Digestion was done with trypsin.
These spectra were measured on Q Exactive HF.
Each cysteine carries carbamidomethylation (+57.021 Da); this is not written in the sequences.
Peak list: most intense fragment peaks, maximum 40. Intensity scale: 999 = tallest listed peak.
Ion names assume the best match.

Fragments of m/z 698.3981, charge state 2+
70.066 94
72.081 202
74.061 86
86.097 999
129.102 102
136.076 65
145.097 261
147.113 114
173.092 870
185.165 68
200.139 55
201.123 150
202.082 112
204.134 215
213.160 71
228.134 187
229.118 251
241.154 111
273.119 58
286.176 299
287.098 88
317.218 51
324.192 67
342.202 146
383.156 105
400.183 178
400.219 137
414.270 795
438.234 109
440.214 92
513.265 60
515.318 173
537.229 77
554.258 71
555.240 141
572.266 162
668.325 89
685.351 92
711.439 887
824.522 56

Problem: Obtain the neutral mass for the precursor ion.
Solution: 1394.782 Da, which is the difference m/z − 1.00728 multiplied by 2.

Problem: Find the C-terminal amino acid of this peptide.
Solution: The residue is lysine (K).

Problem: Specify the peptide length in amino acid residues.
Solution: The peptide has 14 residues.

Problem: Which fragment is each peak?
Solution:
m/z 70.07: immonium P
m/z 72.08: immonium V
m/z 74.06: a1
m/z 86.10: immonium L/I
m/z 129.10: y1-H2O
m/z 145.10: a2
m/z 147.11: y1
m/z 173.09: b2
m/z 200.14: int LN-CO
m/z 201.12: int VT
m/z 204.13: y2
m/z 228.13: int LN
m/z 229.12: int DI
m/z 286.18: b3
m/z 287.10: int NGD
m/z 317.22: y3
m/z 400.18: int LNGD
m/z 400.22: b4
m/z 414.27: y4
m/z 440.21: b5-NH3
m/z 515.32: y5
m/z 554.26: b6-H2O
m/z 555.24: b6-NH3
m/z 572.27: b6
m/z 668.33: b7-NH3
m/z 685.35: b7
m/z 711.44: y7
m/z 824.52: y8

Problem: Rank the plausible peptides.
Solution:
- TALNGDIPVTPIGK (confident, 99%)

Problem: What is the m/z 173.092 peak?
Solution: The ion b2 gives the peak at m/z 173.092; it corresponds to the first 2 residues (TA), charge 1+.

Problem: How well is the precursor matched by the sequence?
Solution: Taking 698.3957 as the calculated m/z, the error equals +3.4 ppm.

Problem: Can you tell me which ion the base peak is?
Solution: The ion observed at m/z 86.097 is immonium L/I. It represents the immonium ion of leucine or isoleucine.

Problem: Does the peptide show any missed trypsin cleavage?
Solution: There are none.